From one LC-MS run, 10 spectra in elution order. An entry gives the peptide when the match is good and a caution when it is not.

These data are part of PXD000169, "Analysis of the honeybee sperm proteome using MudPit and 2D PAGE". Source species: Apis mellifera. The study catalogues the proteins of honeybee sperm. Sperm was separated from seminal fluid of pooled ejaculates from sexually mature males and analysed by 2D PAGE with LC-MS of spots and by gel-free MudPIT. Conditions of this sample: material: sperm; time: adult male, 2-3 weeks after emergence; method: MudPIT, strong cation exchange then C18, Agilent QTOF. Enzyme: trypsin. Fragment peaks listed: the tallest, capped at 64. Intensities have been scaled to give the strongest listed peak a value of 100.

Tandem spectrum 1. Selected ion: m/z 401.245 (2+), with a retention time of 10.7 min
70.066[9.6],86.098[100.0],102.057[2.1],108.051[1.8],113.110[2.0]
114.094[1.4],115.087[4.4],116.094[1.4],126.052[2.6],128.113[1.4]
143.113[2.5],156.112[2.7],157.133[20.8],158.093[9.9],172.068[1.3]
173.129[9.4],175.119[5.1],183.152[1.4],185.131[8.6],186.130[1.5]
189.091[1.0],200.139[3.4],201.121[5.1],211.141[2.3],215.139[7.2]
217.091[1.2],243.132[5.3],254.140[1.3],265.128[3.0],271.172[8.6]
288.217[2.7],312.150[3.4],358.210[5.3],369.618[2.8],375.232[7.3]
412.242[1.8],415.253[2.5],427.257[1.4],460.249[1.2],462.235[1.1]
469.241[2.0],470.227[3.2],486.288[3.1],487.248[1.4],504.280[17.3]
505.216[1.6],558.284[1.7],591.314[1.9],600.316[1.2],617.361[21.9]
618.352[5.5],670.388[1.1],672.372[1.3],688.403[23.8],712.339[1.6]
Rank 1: IAIESLR
Probability correct: 99%
Ion assignments:
| m/z | ion |
|---|---|
| 86.098 | Imm-L/I |
| 102.057 | Imm-E |
| 157.133 | a2 |
| 158.093 | y1-NH3 |
| 173.129 | int SL-CO |
| 175.119 | y1 |
| 185.131 | b2 |
| 201.121 | int SL |
| 215.139 | int IE-CO |
| 243.132 | int IE |
| 271.172 | y2-NH3 |
| 358.210 | y3-NH3 |
| 375.232 | y3 |
| 427.257 | b4 |
| 487.248 | y4-NH3 |
| 504.280 | y4 |
| 617.361 | y5 |
| 670.388 | y6-H2O |
| 688.403 | y6 |

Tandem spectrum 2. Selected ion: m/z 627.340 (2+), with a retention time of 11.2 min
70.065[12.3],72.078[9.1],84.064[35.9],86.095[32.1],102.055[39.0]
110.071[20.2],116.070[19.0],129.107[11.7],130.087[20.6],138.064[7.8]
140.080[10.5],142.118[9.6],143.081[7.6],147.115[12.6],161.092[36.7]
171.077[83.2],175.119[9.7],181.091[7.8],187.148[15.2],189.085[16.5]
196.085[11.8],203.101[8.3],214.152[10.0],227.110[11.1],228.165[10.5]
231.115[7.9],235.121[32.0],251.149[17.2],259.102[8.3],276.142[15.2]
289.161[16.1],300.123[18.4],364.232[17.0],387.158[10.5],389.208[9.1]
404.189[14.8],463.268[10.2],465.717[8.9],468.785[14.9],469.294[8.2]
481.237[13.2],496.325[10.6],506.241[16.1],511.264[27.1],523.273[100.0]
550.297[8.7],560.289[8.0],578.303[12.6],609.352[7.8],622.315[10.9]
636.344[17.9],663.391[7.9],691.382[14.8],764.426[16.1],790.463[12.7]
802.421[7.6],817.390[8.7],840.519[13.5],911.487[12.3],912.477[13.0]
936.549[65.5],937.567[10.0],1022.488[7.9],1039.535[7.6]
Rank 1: STEPTELHLVK
Probability correct: 85%
Ion assignments:
| m/z | ion |
|---|---|
| 70.065 | Imm-P |
| 86.095 | Imm-L/I |
| 102.055 | Imm-E |
| 110.071 | Imm-H |
| 130.087 | y1-NH3 |
| 147.115 | y1 |
| 161.092 | a2 |
| 171.077 | b2-H2O |
| 189.085 | b2 |
| 300.123 | b3-H2O |
| 364.232 | int LHL |
| 468.785 | y8++ |
| 469.294 | y8++ 13C |
| 481.237 | int TELH |
| 496.325 | y4 |
| 578.303 | int PTELH |
| 691.382 | int PTELHL |
| 936.549 | y8 |
| 937.567 | y8 13C |

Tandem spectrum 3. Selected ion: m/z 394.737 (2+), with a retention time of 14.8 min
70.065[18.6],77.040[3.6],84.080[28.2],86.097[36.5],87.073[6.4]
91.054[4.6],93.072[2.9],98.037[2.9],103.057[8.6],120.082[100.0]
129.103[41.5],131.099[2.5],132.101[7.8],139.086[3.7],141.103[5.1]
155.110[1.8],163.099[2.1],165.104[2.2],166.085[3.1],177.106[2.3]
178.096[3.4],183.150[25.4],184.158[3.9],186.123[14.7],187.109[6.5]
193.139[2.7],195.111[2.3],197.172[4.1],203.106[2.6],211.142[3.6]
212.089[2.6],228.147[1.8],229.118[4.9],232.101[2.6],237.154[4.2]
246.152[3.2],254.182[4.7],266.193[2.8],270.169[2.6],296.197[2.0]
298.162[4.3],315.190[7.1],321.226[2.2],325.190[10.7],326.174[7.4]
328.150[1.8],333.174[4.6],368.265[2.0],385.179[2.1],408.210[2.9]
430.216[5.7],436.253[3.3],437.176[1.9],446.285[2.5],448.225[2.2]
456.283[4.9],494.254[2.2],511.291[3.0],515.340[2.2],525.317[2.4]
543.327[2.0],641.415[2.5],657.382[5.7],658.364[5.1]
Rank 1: FGKPINL
Probability correct: 75%
Ion assignments:
| m/z | ion |
|---|---|
| 70.065 | Imm-P |
| 84.080 | Imm-K-NH3 |
| 86.097 | Imm-L/I |
| 120.082 | Imm-F |
| 132.101 | y1 |
| 177.106 | a2 |
| 183.150 | int PI-CO |
| 186.123 | int GK |
| 211.142 | int PI |
| 229.118 | y2-NH3 |
| 246.152 | y2 |
| 315.190 | b3-H2O |
| 325.190 | int PIN |
| 456.283 | y4 |
| 515.340 | a5 |
| 525.317 | b5-H2O |
| 543.327 | b5 |
| 641.415 | y6 |
| 657.382 | b6 |

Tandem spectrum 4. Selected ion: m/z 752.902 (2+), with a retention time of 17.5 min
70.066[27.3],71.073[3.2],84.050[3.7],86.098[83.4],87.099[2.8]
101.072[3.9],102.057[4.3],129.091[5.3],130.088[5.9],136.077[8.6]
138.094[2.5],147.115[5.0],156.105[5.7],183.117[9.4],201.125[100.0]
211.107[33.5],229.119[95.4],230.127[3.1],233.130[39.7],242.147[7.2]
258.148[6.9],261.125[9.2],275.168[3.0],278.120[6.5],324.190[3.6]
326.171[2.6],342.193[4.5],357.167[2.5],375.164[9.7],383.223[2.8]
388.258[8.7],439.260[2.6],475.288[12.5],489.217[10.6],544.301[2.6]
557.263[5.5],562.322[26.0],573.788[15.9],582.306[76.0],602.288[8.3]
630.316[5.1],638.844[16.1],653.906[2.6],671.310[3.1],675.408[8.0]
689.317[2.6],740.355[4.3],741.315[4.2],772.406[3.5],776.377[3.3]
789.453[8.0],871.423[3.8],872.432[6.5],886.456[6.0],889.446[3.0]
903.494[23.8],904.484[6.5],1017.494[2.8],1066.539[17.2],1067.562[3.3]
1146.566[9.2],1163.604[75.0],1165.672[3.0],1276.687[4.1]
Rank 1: EVIPYNNLSSLQK
Probability correct: 99%
Ion assignments:
| m/z | ion |
|---|---|
| 70.066 | Imm-P |
| 86.098 | Imm-L/I |
| 87.099 | Imm-L/I 13C |
| 101.072 | Imm-Q |
| 102.057 | a1 |
| 130.088 | y1-NH3 |
| 136.077 | Imm-Y |
| 147.115 | y1 |
| 201.125 | a2 |
| 211.107 | b2-H2O |
| 229.119 | b2 |
| 230.127 | b2 13C |
| 233.130 | int PY-CO |
| 242.147 | int LQ |
| 258.148 | y2-NH3 |
| 261.125 | int PY |
| 275.168 | y2 |
| 324.190 | b3-H2O |
| 342.193 | b3 |
| 375.164 | int PYN |
| 388.258 | y3 |
| 439.260 | b4 |
| 475.288 | y4 |
| 489.217 | int PYNN |
| 544.301 | y5-H2O |
| 562.322 | y5 |
| 573.788 | y10-NH3++ |
| 582.306 | y10++ |
| 602.288 | int PYNNL |
| 638.844 | y11++ |
| 675.408 | y6 |
| 689.317 | int PYNNLS |
| 772.406 | y7-NH3 |
| 789.453 | y7 |
| 886.456 | y8-NH3 |
| 903.494 | y8 |
| 904.484 | y8 13C |
| 1066.539 | y9 |
| 1146.566 | y10-NH3 |
| 1163.604 | y10 |
| 1276.687 | y11 |

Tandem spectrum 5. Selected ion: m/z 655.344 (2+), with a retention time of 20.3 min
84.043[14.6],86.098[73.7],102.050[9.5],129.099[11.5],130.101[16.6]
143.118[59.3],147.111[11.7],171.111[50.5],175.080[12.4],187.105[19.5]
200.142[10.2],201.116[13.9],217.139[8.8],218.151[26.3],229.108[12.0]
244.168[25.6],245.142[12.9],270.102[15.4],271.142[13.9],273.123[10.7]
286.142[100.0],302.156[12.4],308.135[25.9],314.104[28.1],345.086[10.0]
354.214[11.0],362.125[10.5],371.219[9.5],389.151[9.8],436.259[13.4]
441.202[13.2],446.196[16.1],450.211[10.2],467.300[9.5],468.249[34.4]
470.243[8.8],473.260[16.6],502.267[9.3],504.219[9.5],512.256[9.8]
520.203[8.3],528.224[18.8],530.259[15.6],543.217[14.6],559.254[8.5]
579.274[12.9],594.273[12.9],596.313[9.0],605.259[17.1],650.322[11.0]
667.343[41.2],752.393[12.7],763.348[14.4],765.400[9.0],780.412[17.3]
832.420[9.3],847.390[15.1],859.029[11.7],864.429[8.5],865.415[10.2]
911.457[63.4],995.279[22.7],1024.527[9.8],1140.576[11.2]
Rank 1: GIDIMLAQSYAK
Probability correct: 99%
Ion assignments:
| m/z | ion |
|---|---|
| 84.043 | Imm-Q-NH3 |
| 86.098 | Imm-L/I |
| 129.099 | y1-H2O |
| 143.118 | a2 |
| 147.111 | y1 |
| 171.111 | b2 |
| 201.116 | y2-NH3 |
| 218.151 | y2 |
| 286.142 | b3 |
| 468.249 | y4 |
| 502.267 | a5 |
| 512.256 | b5-H2O |
| 530.259 | b5 |
| 579.274 | y5-NH3 |
| 596.313 | y5 |
| 650.322 | y6-NH3 |
| 667.343 | y6 |
| 780.412 | y7 |
| 911.457 | y8 |
| 1024.527 | y9 |

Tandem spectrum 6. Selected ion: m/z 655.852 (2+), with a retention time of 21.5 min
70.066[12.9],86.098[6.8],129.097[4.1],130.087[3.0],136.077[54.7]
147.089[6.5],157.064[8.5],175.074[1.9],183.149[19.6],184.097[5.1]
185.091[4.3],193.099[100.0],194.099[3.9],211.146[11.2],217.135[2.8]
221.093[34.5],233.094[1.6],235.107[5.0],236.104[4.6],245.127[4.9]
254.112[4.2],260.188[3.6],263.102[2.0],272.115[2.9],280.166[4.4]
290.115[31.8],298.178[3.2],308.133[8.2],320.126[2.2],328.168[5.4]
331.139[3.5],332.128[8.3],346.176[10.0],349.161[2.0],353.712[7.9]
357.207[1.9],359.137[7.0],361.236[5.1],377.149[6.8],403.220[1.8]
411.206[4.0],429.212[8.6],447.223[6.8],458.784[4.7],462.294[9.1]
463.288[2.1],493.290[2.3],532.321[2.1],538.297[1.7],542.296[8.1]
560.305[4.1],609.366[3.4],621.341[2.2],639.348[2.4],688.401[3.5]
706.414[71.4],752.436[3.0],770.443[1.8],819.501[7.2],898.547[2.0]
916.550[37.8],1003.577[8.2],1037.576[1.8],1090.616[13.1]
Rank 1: GYSSPLPFTTIK
Probability correct: 99%
Ion assignments:
| m/z | ion |
|---|---|
| 70.066 | Imm-P |
| 86.098 | Imm-L/I |
| 130.087 | y1-NH3 |
| 136.077 | Imm-Y |
| 157.064 | int SS-H2O |
| 175.074 | int SS |
| 183.149 | int PL-CO |
| 185.091 | int SP |
| 193.099 | a2 |
| 194.099 | a2 13C |
| 211.146 | int PL |
| 217.135 | int PF-CO |
| 221.093 | b2 |
| 245.127 | int PF |
| 280.166 | int SPL-H2O |
| 290.115 | b3-H2O |
| 298.178 | int SPL |
| 328.168 | int PFT-H2O |
| 346.176 | int PFT |
| 353.712 | y6++ |
| 377.149 | b4-H2O |
| 447.223 | int PFTT |
| 458.784 | y8++ |
| 462.294 | y4 |
| 493.290 | y9-H2O++ |
| 560.305 | int PFTTI |
| 609.366 | y5 |
| 688.401 | y6-H2O |
| 706.414 | y6 |
| 819.501 | y7 |
| 898.547 | y8-H2O |
| 916.550 | y8 |
| 1003.577 | y9 |
| 1090.616 | y10 |

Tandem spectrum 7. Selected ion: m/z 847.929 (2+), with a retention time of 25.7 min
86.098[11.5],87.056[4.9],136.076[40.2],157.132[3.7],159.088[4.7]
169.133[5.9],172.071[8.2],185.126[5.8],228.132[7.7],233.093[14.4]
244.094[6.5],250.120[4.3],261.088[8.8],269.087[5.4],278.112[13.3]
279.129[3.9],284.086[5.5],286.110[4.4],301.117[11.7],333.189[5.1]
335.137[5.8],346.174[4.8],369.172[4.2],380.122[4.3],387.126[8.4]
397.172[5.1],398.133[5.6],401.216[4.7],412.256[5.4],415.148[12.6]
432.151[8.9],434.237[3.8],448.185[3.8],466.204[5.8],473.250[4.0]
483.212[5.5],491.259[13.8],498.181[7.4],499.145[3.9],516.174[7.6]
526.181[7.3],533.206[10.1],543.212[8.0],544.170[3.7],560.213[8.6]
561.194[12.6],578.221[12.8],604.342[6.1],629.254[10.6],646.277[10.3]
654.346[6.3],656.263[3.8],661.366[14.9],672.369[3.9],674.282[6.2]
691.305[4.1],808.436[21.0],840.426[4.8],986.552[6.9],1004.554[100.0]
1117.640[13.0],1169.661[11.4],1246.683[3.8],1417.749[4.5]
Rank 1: YNGNEIPVFGLGTWK
Probability correct: 99%
Ion assignments:
| m/z | ion |
|---|---|
| 86.098 | Imm-L/I |
| 87.056 | Imm-N |
| 136.076 | Imm-Y |
| 172.071 | int NG |
| 228.132 | int GLG |
| 244.094 | int NE |
| 250.120 | a2 |
| 261.088 | b2-NH3 |
| 278.112 | b2 |
| 286.110 | int NGN |
| 301.117 | int GNE |
| 333.189 | y2 |
| 335.137 | b3 |
| 401.216 | int PVFG |
| 432.151 | b4-NH3 |
| 434.237 | y3 |
| 473.250 | y4-H2O |
| 491.259 | y4 |
| 560.213 | b5-H2O |
| 561.194 | b5-NH3 |
| 578.221 | b5 |
| 604.342 | y5 |
| 661.366 | y6 |
| 674.282 | b6-NH3 |
| 691.305 | b6 |
| 808.436 | y7 |
| 986.552 | y9-H2O |
| 1004.554 | y9 |
| 1117.640 | y10 |
| 1246.683 | y11 |
| 1417.749 | y13 |

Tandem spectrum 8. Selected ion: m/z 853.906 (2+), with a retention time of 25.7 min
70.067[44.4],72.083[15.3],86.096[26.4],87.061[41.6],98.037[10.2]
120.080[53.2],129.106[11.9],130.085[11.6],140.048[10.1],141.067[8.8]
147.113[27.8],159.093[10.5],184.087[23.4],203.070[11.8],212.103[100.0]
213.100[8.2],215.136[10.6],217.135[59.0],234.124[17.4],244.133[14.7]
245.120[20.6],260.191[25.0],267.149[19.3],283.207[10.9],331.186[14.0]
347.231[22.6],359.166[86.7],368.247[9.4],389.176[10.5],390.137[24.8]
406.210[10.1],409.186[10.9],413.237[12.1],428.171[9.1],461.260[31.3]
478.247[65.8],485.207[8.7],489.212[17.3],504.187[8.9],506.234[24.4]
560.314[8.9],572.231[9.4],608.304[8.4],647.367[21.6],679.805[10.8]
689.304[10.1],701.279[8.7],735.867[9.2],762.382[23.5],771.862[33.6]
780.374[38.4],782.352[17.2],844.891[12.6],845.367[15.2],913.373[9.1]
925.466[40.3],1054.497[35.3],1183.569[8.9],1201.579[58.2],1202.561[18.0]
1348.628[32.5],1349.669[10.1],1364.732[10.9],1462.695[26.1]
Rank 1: FPNFFEYDSVNSLK
Probability correct: 99%
Ion assignments:
| m/z | ion |
|---|---|
| 70.067 | Imm-P |
| 72.083 | Imm-V |
| 86.096 | Imm-L/I |
| 120.080 | Imm-F |
| 130.085 | y1-NH3 |
| 147.113 | y1 |
| 212.103 | int PN |
| 217.135 | a2 |
| 245.120 | b2 |
| 260.191 | y2 |
| 331.186 | a3 |
| 347.231 | y3 |
| 359.166 | b3 |
| 409.186 | int NFF |
| 461.260 | y4 |
| 478.247 | a4 |
| 489.212 | b4-NH3 |
| 506.234 | b4 |
| 560.314 | y5 |
| 647.367 | y6 |
| 762.382 | y7 |
| 771.862 | y13-NH3++ |
| 780.374 | y13++ |
| 782.352 | b6 |
| 844.891 | parent-H2O++ |
| 845.367 | parent-NH3++ |
| 925.466 | y8 |
| 1054.497 | y9 |
| 1183.569 | y10-H2O |
| 1201.579 | y10 |
| 1348.628 | y11 |
| 1462.695 | y12 |

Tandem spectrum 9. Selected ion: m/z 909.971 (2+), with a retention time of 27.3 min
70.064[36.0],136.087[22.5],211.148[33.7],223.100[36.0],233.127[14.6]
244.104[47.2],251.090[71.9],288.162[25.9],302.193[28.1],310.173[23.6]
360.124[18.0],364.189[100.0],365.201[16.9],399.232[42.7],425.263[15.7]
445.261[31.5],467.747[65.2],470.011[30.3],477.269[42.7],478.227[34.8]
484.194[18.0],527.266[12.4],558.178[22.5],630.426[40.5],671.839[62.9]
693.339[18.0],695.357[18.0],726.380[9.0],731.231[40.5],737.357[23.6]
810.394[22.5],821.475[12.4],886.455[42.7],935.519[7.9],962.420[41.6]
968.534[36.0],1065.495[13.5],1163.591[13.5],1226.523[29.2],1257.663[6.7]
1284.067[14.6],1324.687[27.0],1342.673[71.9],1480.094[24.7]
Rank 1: SYLIPYNGNVAAVFYK
Probability correct: 85%
Ion assignments:
| m/z | ion |
|---|---|
| 70.064 | Imm-P |
| 223.100 | a2 |
| 310.173 | y2 |
| 364.189 | b3 |
| 477.269 | b4 |
| 671.839 | y12++ |
| 968.534 | y9 |
| 1342.673 | y12 |

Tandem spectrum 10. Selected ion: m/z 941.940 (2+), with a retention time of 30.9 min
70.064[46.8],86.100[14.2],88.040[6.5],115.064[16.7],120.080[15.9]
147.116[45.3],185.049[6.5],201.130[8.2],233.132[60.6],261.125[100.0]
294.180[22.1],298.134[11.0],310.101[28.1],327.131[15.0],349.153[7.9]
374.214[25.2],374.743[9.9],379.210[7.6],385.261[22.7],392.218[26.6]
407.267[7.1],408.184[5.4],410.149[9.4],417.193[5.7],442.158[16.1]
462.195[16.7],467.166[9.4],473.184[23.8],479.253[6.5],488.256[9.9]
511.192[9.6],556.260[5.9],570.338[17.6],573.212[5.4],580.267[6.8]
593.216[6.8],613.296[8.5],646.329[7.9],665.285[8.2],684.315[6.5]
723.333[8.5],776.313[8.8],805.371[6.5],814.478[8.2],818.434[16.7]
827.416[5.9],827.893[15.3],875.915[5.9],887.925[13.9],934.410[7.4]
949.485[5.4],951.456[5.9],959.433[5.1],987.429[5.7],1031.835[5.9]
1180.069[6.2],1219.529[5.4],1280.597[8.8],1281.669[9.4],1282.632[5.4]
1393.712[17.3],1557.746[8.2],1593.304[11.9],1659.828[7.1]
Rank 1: NDPYISTDYMIYLFK
Probability correct: 90%
Ion assignments:
| m/z | ion |
|---|---|
| 70.064 | Imm-P |
| 88.040 | Imm-D |
| 120.080 | Imm-F |
| 147.116 | y1 |
| 294.180 | y2 |
| 310.101 | b3-NH3 |
| 327.131 | b3 |
| 374.214 | int PYI |
| 407.267 | y3 |
| 417.193 | int ISTD |
| 473.184 | b4-NH3 |
| 511.192 | int TDYM |
| 570.338 | y4 |
| 814.478 | y6 |
| 818.434 | y13-H2O++ |
| 827.416 | y13++ |
| 875.915 | y14-H2O++ |
| 1280.597 | y10 |
| 1393.712 | y11 |